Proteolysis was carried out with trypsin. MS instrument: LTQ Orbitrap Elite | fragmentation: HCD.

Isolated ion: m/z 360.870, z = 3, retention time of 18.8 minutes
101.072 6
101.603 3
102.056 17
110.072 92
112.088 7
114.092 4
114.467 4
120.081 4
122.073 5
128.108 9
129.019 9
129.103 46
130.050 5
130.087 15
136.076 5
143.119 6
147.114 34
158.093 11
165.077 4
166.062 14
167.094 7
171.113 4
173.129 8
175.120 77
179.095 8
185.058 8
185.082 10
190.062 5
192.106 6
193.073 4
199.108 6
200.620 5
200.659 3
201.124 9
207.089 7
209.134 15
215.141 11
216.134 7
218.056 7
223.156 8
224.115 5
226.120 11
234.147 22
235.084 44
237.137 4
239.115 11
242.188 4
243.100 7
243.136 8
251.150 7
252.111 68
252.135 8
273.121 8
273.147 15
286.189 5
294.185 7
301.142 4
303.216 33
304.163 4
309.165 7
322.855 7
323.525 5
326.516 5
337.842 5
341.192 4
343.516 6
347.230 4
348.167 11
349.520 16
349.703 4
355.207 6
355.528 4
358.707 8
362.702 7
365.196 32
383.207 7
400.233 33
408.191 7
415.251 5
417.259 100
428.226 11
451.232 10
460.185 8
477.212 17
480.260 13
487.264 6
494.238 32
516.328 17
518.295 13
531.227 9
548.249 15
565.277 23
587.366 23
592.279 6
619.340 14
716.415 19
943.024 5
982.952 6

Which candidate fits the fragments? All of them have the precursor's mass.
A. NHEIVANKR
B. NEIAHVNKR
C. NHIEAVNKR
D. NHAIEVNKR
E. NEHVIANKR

NHIEAVNKR, labeled C. Matched b and y fragment ions: 9 for A, 6 for B, 14 for C, 8 for D and 4 for E.

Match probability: 99%
Ion assignments:
102.056  immonium E
110.072  immonium H
112.088  immonium R-NH3
143.119  internal AV-CO
158.093  y1-NH3
171.113  internal AV
175.120  y1
200.620  y3-NH3²⁺
209.134  y3²⁺
215.141  internal IE-CO
223.156  internal HI-CO
224.115  a2
235.084  b2-NH3
243.136  internal IE
251.150  internal HI
252.111  b2
286.189  y2-NH3
294.185  y5²⁺
303.216  y2
322.855  y8³⁺
348.167  b3-NH3
349.703  y6-H2O²⁺
358.707  y6²⁺
365.196  b3
400.233  y3-NH3
415.251  y7²⁺
417.259  y3
451.232  internal HIEA
477.212  b4-NH3
494.238  b4
516.328  y4
548.249  b5-NH3
565.277  b5
587.366  y5
716.415  y6